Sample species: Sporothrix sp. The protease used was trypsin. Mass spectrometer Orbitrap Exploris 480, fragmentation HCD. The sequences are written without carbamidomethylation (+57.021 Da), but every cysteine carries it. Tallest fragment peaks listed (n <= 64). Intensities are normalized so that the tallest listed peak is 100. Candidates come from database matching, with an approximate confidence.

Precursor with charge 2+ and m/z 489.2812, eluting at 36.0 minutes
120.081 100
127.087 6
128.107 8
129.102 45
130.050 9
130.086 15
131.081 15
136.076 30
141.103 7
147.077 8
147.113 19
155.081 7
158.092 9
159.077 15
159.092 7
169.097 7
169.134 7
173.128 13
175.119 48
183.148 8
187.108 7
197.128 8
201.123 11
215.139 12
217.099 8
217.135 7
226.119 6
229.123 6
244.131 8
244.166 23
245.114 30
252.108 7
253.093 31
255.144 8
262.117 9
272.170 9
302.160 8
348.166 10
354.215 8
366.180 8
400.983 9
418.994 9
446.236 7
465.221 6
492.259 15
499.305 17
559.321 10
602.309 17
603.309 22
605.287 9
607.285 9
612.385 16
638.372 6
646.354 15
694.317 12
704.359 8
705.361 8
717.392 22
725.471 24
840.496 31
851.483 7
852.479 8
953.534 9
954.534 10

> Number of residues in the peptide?
The peptide has 9 residues.

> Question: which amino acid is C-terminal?
Arginine (R)

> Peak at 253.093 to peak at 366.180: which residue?
Gap: 113.087 | Match: leucine or isoleucine (L/I) | Residue mass: 113.084

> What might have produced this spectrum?
HDLLGAPVR (high, 99%)

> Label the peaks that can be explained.
* 158.092 = y1-NH3+
* 175.119 = y1+
* 226.119 = internal GAP
* 253.093 = b2+
* 348.166 = b3-H2O+
* 354.215 = y3-NH3+
* 366.180 = b3+
* 499.305 = y5+
* 612.385 = y6+
* 725.471 = y7+
* 840.496 = y8+

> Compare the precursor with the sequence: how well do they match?
Calculated m/z: 489.2800; error: +2.5 ppm.

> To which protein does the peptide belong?
Type I Iterative PKS (SEUCBS140593_010241, A0ABP0D0Q7, Sporothrix eucalyptigena), residues 1090 to 1098.

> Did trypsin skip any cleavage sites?
It has none.

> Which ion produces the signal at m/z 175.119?
m/z: 175.119 | Ion: y1+ | Description: the last residue (R), charge 1+